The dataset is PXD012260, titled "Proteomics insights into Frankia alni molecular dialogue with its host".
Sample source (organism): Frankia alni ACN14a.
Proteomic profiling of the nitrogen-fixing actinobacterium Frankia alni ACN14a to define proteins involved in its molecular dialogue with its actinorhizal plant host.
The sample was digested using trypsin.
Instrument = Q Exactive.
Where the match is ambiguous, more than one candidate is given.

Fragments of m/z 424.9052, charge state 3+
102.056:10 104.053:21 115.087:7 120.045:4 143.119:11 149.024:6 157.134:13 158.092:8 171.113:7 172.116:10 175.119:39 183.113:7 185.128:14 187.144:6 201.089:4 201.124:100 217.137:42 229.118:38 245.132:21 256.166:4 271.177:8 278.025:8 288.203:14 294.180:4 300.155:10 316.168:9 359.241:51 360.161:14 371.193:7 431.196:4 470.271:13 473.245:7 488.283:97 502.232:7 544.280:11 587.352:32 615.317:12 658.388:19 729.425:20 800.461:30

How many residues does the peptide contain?
12 amino acid residues.

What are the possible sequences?
- DLMLAAAVEALR - very high, 99%

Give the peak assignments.
175.119: y1 | 288.203: y2 | 359.241: y3 | 488.283: y4 | 587.352: y5 | 294.180: y5²⁺ | 658.388: y6 | 729.425: y7 | 800.461: y8 | 229.118: b2 | 360.161: b3 | 473.245: b4 | 544.280: b5 | 615.317: b6 | 158.092: y1-NH3 | 271.177: y2-NH3 | 470.271: y4-H2O | 201.124: a2 | 143.119: int AV-CO | 157.134: int LA-CO | 171.113: int AV | 185.128: int LA | 201.089: int EA | 217.137: int LM-CO | 245.132: int LM | 256.166: int LAA | 300.155: int AVE | 316.168: int MLA | 371.193: int AAVE | 102.056: immonium E | 104.053: immonium M

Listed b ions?
b2, b3, b4, b5 and b6.

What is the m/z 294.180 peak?
What appears at m/z 294.180 is y5²⁺, namely the last 5 residues (VEALR), charge 2+.